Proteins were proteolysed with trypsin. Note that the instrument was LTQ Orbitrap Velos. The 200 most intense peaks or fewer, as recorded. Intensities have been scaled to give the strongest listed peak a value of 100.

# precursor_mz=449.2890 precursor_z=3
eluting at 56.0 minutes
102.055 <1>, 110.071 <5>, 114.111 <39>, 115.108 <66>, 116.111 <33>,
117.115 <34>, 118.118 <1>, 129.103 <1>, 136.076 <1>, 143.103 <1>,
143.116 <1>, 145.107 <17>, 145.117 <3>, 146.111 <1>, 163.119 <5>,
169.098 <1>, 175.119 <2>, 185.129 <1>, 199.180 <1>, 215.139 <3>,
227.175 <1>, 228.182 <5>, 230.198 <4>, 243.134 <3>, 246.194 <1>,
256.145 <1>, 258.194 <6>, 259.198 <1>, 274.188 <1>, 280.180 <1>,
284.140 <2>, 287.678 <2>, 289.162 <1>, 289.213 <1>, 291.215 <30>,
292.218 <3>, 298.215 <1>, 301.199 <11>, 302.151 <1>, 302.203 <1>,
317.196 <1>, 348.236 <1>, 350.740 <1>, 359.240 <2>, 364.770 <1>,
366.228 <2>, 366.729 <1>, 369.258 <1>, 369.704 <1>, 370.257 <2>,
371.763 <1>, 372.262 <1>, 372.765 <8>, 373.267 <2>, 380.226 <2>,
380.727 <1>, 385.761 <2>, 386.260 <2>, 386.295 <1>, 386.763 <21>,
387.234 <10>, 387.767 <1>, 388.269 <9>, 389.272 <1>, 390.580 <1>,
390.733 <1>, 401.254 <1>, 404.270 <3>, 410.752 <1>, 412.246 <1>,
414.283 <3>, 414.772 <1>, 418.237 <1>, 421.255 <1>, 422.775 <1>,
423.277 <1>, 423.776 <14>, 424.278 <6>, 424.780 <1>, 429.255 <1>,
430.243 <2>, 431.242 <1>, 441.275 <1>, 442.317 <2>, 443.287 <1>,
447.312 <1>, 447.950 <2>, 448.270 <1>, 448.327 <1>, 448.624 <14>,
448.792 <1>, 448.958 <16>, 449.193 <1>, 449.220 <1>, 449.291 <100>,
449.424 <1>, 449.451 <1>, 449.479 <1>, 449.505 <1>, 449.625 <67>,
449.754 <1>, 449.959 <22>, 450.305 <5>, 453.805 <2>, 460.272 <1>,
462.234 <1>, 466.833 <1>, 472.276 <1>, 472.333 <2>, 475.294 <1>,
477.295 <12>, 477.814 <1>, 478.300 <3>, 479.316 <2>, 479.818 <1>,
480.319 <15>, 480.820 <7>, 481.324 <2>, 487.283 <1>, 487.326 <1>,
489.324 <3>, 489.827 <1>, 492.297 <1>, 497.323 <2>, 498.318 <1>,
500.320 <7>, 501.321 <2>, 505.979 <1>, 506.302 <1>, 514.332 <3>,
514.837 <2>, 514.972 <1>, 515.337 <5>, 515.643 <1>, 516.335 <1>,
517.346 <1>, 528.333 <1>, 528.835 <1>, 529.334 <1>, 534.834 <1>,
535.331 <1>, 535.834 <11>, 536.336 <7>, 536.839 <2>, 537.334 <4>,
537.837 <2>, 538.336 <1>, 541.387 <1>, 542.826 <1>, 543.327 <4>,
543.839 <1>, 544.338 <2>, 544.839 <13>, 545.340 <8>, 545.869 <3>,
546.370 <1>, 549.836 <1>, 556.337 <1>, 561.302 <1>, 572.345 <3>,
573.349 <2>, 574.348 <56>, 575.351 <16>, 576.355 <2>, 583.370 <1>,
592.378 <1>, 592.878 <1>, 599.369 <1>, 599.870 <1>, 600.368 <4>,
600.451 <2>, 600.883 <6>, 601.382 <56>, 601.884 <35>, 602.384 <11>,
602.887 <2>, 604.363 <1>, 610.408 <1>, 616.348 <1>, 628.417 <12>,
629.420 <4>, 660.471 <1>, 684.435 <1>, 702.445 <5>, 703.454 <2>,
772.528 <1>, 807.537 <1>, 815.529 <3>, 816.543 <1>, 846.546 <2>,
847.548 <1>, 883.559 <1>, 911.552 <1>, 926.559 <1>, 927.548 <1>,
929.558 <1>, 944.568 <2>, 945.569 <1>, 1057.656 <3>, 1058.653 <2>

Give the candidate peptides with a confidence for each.
[iTRAQ4plex]-LEIK[iTRAQ4plex]PWK[iTRAQ4plex]
Assignment confidence: high

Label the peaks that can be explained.
449.291: prec+++ | 115.108: tag reporter | 574.348: y3 | 114.111: tag reporter | 117.115: tag reporter | 116.111: tag reporter | 291.215: y1 | 386.763: b4++ | 145.107: whole tag | 575.351: y3 13C | 480.319: y5++ | 423.776: y4++ | 544.839: y6++ | 477.295: y2 | 535.834: y6-H2O++ | 387.234: b2 | 545.340: y6++ 13C | 480.820: y5++ 13C | 500.320: b3 | 536.336: y6-H2O++ 13C | 258.194: b1 | 424.278: y4++ 13C | 515.337: EIK[iTRAQ4plex] internal | 230.198: a1 | 292.218: y1 13C | 478.300: y2 13C | 243.134: EI internal | 215.139: EI-CO internal | 576.355: y3 13C2 | 846.546: y4 | 497.323: EIK[iTRAQ4plex]-H2O internal | 481.324: y5++ 13C2 | 536.839: y6-H2O++ 13C2 | 370.257: K[iTRAQ4plex]P internal | 287.678: y3++ | 501.321: b3 13C | 359.240: a2 | 284.140: PW internal | 556.337: y3-H2O | 516.335: EIK[iTRAQ4plex] internal 13C | 528.333: b6++ | 256.145: PW-CO internal | 386.295: IK[iTRAQ4plex] internal | 498.318: EIK[iTRAQ4plex]-H2O internal 13C | 424.780: y4++ 13C2 | 443.287: prec-H2O+++ | 517.346: EIK[iTRAQ4plex] internal 13C2 | 528.835: b6++ 13C | 118.118: tag reporter 13C | 274.188: y1-NH3 | 146.111: whole tag 13C | 102.055: imm. E | 259.198: b1 13C | 847.548: y4 13C | 460.272: y2-NH3 | 529.334: b6++ 13C2
Another precursor seems to contribute: [iTRAQ4plex]-IIAVFK[iTRAQ4plex]PK[iTRAQ4plex], charge 3, m/z 449.97; its peaks: 388.269: y2 | 442.317: b3 | 541.387: b4 | 660.471: y3 | 807.537: y4